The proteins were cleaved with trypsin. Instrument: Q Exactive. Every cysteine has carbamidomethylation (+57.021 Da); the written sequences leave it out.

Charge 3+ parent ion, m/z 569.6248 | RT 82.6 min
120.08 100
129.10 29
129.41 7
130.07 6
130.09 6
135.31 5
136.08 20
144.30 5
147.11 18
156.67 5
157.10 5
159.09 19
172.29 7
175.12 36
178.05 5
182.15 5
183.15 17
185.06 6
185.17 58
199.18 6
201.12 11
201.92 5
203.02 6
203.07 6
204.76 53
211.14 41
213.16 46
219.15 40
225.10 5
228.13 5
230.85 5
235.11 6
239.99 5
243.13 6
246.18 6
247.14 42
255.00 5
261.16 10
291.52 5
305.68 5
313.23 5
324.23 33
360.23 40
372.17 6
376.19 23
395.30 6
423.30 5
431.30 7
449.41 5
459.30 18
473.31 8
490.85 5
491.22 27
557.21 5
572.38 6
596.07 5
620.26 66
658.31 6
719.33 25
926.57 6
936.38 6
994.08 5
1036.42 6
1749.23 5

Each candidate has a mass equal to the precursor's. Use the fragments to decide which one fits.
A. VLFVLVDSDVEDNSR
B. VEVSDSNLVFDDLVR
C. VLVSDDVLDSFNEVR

A

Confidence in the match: 99%
Identified fragments: 175.12 [y1], 376.19 [y3], 491.22 [y4], 620.26 [y5], 719.33 [y6], 1036.42 [y9], 213.16 [b2], 360.23 [b3], 459.30 [b4], 572.38 [b5], 185.17 [a2], 431.30 [a4], 185.06 [DS-H2O internal], 203.07 [DS internal], 219.15 [FV-CO internal], 247.14 [FV internal], 261.16 [LF internal], 473.31 [LFVL internal], 120.08 [imm. F]